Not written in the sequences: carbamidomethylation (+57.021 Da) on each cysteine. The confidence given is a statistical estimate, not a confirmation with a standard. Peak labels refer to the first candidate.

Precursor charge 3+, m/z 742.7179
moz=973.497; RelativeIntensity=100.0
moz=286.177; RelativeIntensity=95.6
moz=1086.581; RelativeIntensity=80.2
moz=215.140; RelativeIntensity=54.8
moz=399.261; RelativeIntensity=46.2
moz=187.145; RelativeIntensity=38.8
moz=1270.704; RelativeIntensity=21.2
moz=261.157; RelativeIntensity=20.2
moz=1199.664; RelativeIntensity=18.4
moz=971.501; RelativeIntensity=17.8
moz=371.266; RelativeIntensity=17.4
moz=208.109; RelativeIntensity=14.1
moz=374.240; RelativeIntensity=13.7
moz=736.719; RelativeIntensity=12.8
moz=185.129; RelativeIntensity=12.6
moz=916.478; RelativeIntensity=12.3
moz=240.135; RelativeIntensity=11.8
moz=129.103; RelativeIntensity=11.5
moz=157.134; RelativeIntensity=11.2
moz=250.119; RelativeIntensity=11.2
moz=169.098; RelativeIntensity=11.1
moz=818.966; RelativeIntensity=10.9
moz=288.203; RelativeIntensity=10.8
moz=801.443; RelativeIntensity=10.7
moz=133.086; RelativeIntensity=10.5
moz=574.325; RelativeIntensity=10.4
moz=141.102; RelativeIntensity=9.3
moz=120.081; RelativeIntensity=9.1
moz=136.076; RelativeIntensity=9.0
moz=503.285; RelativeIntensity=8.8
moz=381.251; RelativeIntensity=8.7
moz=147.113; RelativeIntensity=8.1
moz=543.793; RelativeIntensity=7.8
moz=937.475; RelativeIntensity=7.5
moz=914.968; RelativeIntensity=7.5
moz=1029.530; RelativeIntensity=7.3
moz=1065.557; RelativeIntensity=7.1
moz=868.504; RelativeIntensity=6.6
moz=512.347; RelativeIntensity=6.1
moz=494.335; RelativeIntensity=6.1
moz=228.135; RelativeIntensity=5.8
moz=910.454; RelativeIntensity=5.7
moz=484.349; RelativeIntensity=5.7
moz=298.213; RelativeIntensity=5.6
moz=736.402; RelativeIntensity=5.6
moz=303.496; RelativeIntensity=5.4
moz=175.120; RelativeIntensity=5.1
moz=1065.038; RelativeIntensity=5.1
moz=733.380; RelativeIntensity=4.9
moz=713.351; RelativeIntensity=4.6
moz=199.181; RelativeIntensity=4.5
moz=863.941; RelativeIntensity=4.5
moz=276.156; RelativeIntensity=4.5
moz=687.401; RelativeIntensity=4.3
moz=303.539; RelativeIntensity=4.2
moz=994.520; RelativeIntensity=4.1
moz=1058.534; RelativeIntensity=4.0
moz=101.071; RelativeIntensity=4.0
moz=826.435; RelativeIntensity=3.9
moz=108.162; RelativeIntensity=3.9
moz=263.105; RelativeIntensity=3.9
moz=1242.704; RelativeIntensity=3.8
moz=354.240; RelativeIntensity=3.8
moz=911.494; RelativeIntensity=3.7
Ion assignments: y1 +K (147.113); y2 +E (276.156); y8 (910.454); y15(2+) (863.941); y16(2+) +F (937.475); y18(2+) +AL (1029.530); b2 +PA (169.098); b3 +A (240.135); y1-18 (129.103); a2 (141.102); prec-18(3+) (736.719); immonium Q (101.071); immonium F (120.081)
Putative peptide: PAALFVQEANKFSSDVFVEK
Conf.: 75%
Precursor neutral mass: 2225.132 Da

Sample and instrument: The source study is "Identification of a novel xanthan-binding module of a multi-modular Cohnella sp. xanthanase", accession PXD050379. Biological source: Cohnella sp. Proteolytic enzyme: trypsin. Which instrument and fragmentation? Q Exactive HF and HCD.